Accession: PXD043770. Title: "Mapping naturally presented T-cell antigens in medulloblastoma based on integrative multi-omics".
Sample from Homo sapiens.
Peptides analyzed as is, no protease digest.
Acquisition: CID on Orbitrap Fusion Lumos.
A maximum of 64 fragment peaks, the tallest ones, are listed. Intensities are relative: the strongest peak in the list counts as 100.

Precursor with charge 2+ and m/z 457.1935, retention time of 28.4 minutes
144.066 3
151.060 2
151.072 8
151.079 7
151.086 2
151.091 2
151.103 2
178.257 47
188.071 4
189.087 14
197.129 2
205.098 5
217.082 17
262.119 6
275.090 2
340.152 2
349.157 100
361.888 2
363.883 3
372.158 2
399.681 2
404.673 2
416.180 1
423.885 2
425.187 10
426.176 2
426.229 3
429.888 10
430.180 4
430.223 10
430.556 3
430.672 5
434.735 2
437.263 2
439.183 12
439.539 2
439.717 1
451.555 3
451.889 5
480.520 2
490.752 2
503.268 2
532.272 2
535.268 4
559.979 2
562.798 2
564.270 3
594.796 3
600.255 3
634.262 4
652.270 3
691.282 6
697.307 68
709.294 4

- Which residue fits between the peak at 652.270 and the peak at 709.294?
  Taking the difference yields 57.024, in agreement with glycine (G), residue mass 57.021.

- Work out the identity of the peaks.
  189.087 -> a2, 205.098 -> y1, 217.082 -> b2, 262.119 -> y2, 340.152 -> y7-H2O^2, 399.681 -> y8^2, 600.255 -> y6, 634.262 -> b7-H2O, 652.270 -> b7, 691.282 -> b8-H2O, 697.307 -> y7, 709.294 -> b8

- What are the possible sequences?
  DTPGHGSGW (prob. 98%)

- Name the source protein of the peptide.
  Splicing factor 3B subunit 1 (SF3B1, O75533), residues 302 to 310.